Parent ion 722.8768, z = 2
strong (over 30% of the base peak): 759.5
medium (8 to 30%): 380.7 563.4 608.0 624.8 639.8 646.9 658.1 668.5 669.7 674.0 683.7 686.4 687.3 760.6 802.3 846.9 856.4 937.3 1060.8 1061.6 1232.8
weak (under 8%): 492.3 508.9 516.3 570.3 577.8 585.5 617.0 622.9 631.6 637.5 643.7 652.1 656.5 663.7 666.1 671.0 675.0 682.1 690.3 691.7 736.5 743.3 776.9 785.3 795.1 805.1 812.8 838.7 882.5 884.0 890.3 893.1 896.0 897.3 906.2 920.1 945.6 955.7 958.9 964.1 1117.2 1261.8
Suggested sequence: VLATDGEPVAAM[Oxidation]VR
Confidence in the match: fairly confident, 90%
Formula: C61H105N17O21S | Precursor mass error: -0.1 ppm | Intensity explained: 43% | Bonds covered: 5 of 13 | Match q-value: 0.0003 | Protein: Lysine biosynthesis protein LysX (lysX, A0A558G954) | Organism: Haloferax volcanii
Matched peaks: y4 (492.3); y5 (563.4); y7 (759.5); y9 (945.6); y12 (1232.8); y12++ (617.0); b7 (686.4); b9 (882.5); y12-H2O++ (608.0); b7-H2O (668.5); b7 isotope (687.3); y7 isotope (760.6)

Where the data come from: organism=Haloferax volcanii. Experimental condition: material: cytoplasmic extract, nickel affinity eluate; extract: His6-tag co-affinity isolation, tryptic digest. For digestion, trypsin was used. Which instrument and fragmentation? LTQ Orbitrap Velos and CID. Fragment tolerance: 0.5 m/z.